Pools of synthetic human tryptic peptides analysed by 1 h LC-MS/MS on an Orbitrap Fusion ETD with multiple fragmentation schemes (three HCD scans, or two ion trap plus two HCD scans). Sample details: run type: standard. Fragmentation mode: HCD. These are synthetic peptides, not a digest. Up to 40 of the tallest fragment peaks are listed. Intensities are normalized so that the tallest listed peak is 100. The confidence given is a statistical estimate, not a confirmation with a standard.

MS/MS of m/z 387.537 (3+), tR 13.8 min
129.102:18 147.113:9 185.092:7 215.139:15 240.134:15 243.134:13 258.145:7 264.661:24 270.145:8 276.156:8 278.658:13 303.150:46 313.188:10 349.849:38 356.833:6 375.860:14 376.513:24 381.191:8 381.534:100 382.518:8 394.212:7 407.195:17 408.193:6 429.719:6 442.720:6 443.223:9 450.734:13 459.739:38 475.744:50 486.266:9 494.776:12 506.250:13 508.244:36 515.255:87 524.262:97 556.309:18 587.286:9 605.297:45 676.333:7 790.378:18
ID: IEKNAPTMEK, confident
Explained intensity: 70%; Measured neutral mass: 1159.589 Da
Fragment annotation: 381.53 precursor-H2O^3; 524.26 y9^2; 515.26 y9-H2O^2; 303.15 y5^2; 605.30 y5; 459.74 y8^2; 508.24 y4; 790.38 y7; 129.10 y1-H2O; 556.31 b5; 407.20 y3; 215.14 a2; 243.13 b2; 450.73 y8-H2O^2; 278.66 b5^2; 587.29 y5-H2O; 443.22 EKNA internal; 147.11 y1; 270.15 b5-NH3^2; 276.16 y2; 258.15 y2-H2O; 676.33 y6